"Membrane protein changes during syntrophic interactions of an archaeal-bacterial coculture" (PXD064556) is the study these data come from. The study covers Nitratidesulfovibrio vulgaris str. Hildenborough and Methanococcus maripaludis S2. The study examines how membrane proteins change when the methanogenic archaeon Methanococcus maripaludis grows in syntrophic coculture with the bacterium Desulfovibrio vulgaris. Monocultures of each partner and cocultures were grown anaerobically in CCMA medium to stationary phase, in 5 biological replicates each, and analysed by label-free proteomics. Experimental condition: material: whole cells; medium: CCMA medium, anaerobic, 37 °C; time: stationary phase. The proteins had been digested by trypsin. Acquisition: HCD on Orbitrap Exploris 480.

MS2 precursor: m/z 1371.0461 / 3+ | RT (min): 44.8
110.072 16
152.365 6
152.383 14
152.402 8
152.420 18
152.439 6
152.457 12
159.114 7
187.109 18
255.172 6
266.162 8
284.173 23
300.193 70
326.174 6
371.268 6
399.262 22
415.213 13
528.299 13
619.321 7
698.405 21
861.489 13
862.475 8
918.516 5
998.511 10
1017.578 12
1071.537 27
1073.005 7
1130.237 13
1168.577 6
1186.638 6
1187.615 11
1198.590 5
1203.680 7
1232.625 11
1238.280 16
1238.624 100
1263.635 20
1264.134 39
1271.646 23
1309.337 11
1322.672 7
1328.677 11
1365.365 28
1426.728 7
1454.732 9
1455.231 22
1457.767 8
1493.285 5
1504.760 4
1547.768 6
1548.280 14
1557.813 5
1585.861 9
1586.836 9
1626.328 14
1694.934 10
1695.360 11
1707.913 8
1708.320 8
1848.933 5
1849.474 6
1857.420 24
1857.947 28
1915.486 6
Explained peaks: 284.173 (y2), 415.213 (y3), 528.299 (y4), 698.405 (y6), 998.511 (y10), 1198.590 (y12), 1071.537 (y20^2+), 1263.635 (y24^2+), 1454.732 (y28^2+), 1547.768 (y30^2+), 187.109 (b2), 300.193 (b3), 399.262 (b4), 861.489 (b8), 918.516 (b9), 1017.578 (b10), 1203.680 (b12), 1585.861 (b16), 1186.638 (b23^2+), 1848.933 (b37^2+), 266.162 (y2-H2O), 1548.280 (b30-H2O^2+), 159.114 (a2), 371.268 (a4), 1365.365 (parent-NH3^3+), 326.174 (int PLD), 619.321 (int PLDHGV), 110.072 (imm. H), 1264.134 (y24^2+ M+1), 1455.231 (y28^2+ M+1)
First choice: SVIVPLDHGVSVGPIDGLVDMRDTVNQVAEGGADAVLMHK (fairly confident, 90%)
Modified residues: none; Calculated mass: 4110.0878 Da; Cleavages seen: 16 of 39; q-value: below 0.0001; Species: Nitratidesulfovibrio vulgaris